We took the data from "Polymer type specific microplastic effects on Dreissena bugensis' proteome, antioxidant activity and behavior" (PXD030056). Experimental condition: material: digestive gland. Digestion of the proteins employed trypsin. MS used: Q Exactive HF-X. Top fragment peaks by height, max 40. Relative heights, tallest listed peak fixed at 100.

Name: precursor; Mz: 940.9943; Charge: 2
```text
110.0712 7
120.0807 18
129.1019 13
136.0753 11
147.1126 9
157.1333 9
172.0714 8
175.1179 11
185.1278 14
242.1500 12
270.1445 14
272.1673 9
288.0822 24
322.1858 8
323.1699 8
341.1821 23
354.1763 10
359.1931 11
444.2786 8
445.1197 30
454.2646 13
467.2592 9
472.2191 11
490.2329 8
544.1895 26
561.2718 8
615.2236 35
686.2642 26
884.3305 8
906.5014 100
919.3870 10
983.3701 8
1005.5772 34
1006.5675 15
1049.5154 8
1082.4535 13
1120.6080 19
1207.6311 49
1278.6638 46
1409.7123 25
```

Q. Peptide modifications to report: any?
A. Nope.

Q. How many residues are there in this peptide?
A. It has 18 residues.

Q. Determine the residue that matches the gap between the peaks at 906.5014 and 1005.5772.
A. Observed 99.0758, residue mass 99.0684, matched to valine (V).

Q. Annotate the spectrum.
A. 120.0807 is Imm-F, 157.1333 is a2, 175.1179 is y1, 185.1278 is b2, 322.1858 is y2, 341.1821 is b4-H2O, 359.1931 is b4, 454.2646 is b5-H2O, 906.5014 is y8, 1005.5772 is y9, 1120.6080 is y10, 1207.6311 is y11, 1278.6638 is y12, 1409.7123 is y13

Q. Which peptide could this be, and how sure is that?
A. AISSLMASDVPSTTVVFR
Assignment confidence: very strong

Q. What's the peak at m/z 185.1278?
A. The ion b2 gives the peak at m/z 185.1278; it corresponds to the first 2 residues (AI), charge 1+.

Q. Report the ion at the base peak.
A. Ion y8 is the peak at m/z 906.5014: the last 8 residues (PSTTVVFR), charge 1+.

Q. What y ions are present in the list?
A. y1, y2, y8, y9, y10, y11, y12 and y13.